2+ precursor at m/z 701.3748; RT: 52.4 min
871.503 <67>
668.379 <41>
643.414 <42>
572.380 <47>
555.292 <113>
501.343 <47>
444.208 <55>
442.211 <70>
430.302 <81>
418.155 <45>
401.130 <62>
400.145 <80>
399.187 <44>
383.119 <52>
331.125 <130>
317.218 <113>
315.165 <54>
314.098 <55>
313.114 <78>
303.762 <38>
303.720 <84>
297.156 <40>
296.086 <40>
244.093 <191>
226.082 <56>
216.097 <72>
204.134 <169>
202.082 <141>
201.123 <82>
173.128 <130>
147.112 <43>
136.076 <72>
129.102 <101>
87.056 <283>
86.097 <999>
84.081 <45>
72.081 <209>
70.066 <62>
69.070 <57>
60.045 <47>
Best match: ISNESPMAAALLGK 99%
PTMs: none
Molecular formula: C60H104N16O20S
Theoretical neutral mass: 1400.7334 Da
Precursor mass error: +1.2 ppm
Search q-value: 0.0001
Protein: Transcription elongation factor GreA (greA, A0A3F3H8M5)
Position in protein: 122-135
Protein's organism: Fructobacillus tropaeoli
Neutral mass: 1400.735 Da
Order taken from the database: I1-S2, P6-M7
Fragment ions:
60.045 → imm S
70.066 → imm P
84.081 → imm K-NH3
86.097 → imm L/I
87.056 → imm N
129.102 → y1-H2O
147.112 → y1
173.128 → a2
201.123 → b2
202.082 → internal-SN
204.134 → y2
216.097 → internal-NE-CO
226.082 → internal-NE-H2O
244.093 → internal-NE
297.156 → b3-H2O
313.114 → internal-SNE-H2O
315.165 → b3
317.218 → y3
331.125 → internal-SNE
418.155 → internal-SNES
430.302 → y4
442.211 → internal-PMAAA
444.208 → b4
501.343 → y5
555.292 → internal-PMAAAL
572.380 → y6
643.414 → y7
871.503 → y9

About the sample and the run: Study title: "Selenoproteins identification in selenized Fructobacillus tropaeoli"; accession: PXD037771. The sample was obtained from Fructobacillus tropaeoli. Conditions of this sample: strain: CRL 2034; material: cell-free extract; medium: MRSf; time: 24 h growth; extract: size-exclusion chromatography selenium peak fraction, trypsin digest. The digest was prepared with trypsin. Mass spectrometer: Q Exactive HF. Fragmentation method: HCD.